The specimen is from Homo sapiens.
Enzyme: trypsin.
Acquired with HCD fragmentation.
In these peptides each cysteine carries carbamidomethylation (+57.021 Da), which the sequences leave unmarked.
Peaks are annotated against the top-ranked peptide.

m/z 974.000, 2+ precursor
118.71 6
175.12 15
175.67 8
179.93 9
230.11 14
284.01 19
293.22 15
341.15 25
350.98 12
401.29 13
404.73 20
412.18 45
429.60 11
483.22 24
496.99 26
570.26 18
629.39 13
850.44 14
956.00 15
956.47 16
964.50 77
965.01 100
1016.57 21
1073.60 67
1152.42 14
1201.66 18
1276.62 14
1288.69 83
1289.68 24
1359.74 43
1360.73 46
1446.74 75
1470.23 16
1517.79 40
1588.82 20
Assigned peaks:
- y1, 175.12
- b2, 230.11
- b3-NH3, 341.15
- y3, 401.29
- b4-NH3, 412.18
- b5-NH3, 483.22
- b6-NH3, 570.26
- y5, 629.39
- y18-NH3(2+), 850.44
- precursor-H2O(2+), 964.50
- y10, 1016.57
- y11, 1073.60
- y12, 1201.66
- y13, 1288.69
- y14, 1359.74
- y14 M+1, 1360.73
- y15, 1446.74
- y16, 1517.79
- y17, 1588.82
Candidates, best first:
#1 QTQAASASQGSASAAEVLLR with an M+1 precursor 80%
#2 Q(deam)TQAASASQGSASAAEVLLR 5%
#3 QTQ(deam)AASASQGSASAAEVLLR 5%